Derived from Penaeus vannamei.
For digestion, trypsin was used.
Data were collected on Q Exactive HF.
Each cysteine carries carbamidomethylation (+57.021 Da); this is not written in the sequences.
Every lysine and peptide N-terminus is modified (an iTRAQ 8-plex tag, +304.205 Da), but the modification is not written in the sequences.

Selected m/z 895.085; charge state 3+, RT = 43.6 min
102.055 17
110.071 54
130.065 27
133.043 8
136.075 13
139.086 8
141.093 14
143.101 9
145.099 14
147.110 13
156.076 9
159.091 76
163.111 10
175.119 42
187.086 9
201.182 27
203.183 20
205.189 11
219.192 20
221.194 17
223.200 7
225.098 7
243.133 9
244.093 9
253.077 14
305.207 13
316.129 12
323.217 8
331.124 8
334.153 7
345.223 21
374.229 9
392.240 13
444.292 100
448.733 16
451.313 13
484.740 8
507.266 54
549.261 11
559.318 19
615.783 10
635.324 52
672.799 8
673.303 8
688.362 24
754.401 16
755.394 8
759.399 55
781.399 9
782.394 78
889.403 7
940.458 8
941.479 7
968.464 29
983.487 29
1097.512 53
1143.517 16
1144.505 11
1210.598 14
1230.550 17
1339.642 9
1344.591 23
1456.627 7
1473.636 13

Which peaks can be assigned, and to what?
{"175.119": "y1 +R", "345.223": "y3 +GI", "444.292": "y4 +V", "559.318": "y5 +D", "688.362": "y6 +E", "759.399": "y7 +A", "448.733": "y8 2+ +H", "983.487": "y9 +S", "1143.517": "y10 +C", "1230.550": "y11 +S", "615.783": "y11 2+", "1344.591": "y12 +N", "672.799": "y12 2+", "1473.636": "y13 +E", "392.240": "b1 +S", "507.266": "b2 +D", "635.324": "b3 +Q", "782.394": "b4 +F", "968.464": "b5 +W", "1097.512": "b6 +E", "1210.598": "b7 +L", "1339.642": "b8 +E", "754.401": "a4", "889.403": "precursor-NH3 3+", "225.098": "internal SH", "243.133": "internal EL", "244.093": "internal DQ", "316.129": "internal WE", "331.124": "internal ENS", "334.153": "internal FW", "102.055": "immonium E", "110.071": "immonium H", "133.043": "immonium C(cam)", "159.091": "immonium W", "673.303": "y12 2+ M+1"}

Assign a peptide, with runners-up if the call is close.
SDQFWELENSCSHAEDVGIR
Match probability: 99%

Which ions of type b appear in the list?
b1, b2, b3, b4, b5, b6, b7 and b8.

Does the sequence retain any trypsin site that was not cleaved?
None.

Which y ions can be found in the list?
y1, y3, y4, y5, y6, y7, y8, y9, y10, y11, y12 and y13.